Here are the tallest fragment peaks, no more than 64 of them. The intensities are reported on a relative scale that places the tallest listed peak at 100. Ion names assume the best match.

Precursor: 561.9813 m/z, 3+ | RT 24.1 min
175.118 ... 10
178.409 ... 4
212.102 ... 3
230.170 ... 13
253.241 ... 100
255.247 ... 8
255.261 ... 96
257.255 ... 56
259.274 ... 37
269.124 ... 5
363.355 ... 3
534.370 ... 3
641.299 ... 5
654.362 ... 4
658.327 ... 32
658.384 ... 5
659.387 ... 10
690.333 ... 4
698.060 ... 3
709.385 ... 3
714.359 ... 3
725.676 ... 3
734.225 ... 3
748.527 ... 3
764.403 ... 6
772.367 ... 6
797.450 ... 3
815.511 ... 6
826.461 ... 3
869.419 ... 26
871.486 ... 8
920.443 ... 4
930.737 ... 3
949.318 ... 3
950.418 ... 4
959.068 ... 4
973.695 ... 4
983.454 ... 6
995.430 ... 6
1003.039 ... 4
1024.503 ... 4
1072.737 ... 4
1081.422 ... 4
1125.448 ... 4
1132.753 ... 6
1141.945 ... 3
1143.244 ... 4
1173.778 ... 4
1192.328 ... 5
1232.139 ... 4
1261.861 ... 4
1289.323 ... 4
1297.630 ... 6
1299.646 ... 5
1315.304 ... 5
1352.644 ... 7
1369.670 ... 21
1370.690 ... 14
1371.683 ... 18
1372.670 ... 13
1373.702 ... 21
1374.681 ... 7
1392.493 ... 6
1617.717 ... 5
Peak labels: 175.118: y1, 658.327: y6, 772.367: y7, 869.419: y8, 983.454: y9, 815.511: b4, 641.299: y6-NH3, 230.170: tag ion
Top candidate: (+229.16)-GGK(+229.16)NPNPGNNTR [good, 90%]
Chemical formula: C64[13C]8H120N22[15N]2O22; Intensity explained: 15%; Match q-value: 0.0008; From protein: Lectin (MGAL_10B042029, A0A8B6BXA6); Location: 111-122; Organism: Mytilus galloprovincialis; Order not fixed by the main ion series: G1-K3, P7-T11

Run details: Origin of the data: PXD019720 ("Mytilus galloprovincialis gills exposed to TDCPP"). Sample: Mytilus galloprovincialis. Proteins were subjected to digestion with trypsin. The instrument was LTQ Orbitrap Elite.